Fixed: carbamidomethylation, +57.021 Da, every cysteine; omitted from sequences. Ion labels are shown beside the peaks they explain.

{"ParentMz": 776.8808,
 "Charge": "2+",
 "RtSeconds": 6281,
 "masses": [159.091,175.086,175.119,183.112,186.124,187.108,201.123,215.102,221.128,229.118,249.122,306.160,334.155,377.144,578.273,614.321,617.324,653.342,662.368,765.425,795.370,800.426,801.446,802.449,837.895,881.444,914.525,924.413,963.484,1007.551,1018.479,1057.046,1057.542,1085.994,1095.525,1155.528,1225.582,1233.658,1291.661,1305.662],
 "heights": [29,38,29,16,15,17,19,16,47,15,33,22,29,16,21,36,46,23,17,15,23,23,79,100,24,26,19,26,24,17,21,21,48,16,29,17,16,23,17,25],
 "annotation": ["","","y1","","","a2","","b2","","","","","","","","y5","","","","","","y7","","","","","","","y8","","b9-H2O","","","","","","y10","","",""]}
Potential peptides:
1) DVLDFYSVPVQDR (near certain, 99%)
Mods: none
Formula: C70H105N17O23
Calculated monoisotopic mass: 1551.7569 Da
Precursor error: -6.4 ppm
Matched intensity: 17%
Taxon: Cricetulus griseus
Observed mass: 1551.747 Da
Residues whose order the peaks leave open: D1-V2, D4-F5, S7-V8, P9-D12

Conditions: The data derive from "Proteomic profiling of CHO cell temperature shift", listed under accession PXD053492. Source organism: Cricetulus griseus. Conditions of this sample: strain: CHO-K1 (monoclonal antibody producing); material: cells; medium: SFM-II; treatment: 37 °C (no shift). The proteins were cleaved with trypsin. Spectra from Orbitrap Eclipse, fragmentation method HCD.